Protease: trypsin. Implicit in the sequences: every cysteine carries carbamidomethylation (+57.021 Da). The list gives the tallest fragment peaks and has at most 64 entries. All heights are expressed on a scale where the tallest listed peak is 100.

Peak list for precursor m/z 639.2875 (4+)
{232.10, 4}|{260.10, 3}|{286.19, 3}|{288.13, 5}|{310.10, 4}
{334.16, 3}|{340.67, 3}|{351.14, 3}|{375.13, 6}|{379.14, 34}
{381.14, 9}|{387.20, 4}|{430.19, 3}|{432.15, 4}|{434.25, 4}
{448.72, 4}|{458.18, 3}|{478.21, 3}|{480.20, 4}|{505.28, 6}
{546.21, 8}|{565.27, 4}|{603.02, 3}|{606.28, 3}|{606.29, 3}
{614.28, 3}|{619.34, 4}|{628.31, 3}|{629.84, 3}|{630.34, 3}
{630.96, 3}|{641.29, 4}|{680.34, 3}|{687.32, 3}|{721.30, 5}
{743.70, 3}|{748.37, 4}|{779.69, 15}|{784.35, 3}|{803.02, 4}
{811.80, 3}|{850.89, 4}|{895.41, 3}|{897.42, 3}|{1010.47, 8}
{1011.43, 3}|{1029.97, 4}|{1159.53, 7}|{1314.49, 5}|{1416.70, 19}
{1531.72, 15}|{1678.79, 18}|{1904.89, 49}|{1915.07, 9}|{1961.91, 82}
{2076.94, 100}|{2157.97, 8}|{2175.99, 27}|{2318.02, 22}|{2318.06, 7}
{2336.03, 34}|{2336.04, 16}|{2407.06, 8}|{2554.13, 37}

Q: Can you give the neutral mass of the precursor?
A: The m/z less the proton mass (1.00728), all multiplied by 4, is 2553.121 Da.

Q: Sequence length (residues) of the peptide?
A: Length: 22 residues.

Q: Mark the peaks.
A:
- 2076.94: y18
- 1961.91: y17
- 1904.89: y16
- 2554.13: precursor
- 379.14: b3
- 2175.99: y19
- 2318.02: y20-H2O
- 1416.70: y12
- 1678.79: y14
- 2336.04: y20
- 1531.72: y13
- 546.21: PEFDG internal
- 1010.47: y8
- 2157.97: y19-H2O
- 2407.06: y21
- 505.28: y4
- 1314.49: b12-H2O
- 1029.97: y18-H2O²⁺
- 434.25: y3
- 432.15: CVDG internal
- 748.37: y6
- 803.02: y21³⁺
- 286.19: y2-NH3
- 895.41: y15-H2O²⁺
- 351.14: a3
- 680.34: y11²⁺
- 478.21: b4

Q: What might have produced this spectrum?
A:
#1 FACVDGPEFDGHLVDFDQAMKR (99%)